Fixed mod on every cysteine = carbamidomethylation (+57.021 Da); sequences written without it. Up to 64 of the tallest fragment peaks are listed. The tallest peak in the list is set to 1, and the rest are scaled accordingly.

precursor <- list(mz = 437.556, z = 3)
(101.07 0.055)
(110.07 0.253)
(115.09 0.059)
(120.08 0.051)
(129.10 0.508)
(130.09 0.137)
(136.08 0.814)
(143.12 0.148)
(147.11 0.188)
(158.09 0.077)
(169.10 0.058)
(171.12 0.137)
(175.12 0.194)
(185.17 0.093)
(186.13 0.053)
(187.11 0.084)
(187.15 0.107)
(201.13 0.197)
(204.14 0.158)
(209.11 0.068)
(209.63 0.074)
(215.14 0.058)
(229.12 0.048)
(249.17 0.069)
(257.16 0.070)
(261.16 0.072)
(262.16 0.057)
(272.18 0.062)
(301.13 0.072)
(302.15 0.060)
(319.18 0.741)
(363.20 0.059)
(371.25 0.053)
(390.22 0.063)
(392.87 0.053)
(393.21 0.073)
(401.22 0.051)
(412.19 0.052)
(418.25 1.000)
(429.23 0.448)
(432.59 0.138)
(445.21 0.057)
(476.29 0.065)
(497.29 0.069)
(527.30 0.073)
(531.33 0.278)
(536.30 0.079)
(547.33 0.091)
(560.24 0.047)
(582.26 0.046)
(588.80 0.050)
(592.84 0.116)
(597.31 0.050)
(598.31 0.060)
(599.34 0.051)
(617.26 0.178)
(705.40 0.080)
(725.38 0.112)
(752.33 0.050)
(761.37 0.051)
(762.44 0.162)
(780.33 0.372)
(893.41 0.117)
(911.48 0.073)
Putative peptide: KSNDDGYIVGSR [99%]
Mods: none | Chemical formula: C54H87N17O21 | Calculated monoisotopic mass: 1309.6262 Da | Backbone bonds with an ion: 8 of 11 | Protein match: DNA polymerase III PolC-type (polC, A0A1D2JQL0) | Residues: 877-888 | Stretches of unproven order: K1-D4
Peak annotations: y1 (175.12) | y2 (262.16) | y3 (319.18) | y4 (418.25) | y4^2 (209.63) | y5 (531.33) | b4 (445.21) | b5 (560.24) | b6 (617.26) | b7 (780.33) | b8 (893.41) | y1-17 (158.09) | y3-17 (302.15) | y4-17 (401.22) | y5-18^2 (257.16) | a7 (752.33) | imm. Y (136.08)
Apparently also in the isolation window: IGSAAITSR (2+), giving b2 (171.12) | y3 (363.20) | y4 (476.29) | y5 (547.33) | y7 (705.40)

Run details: Conditions of this sample: material: bacterial cells; medium: meat simulation medium; time: exponential growth phase. Cleaved with trypsin. Instrument = Q Exactive HF-X; fragmentation = HCD.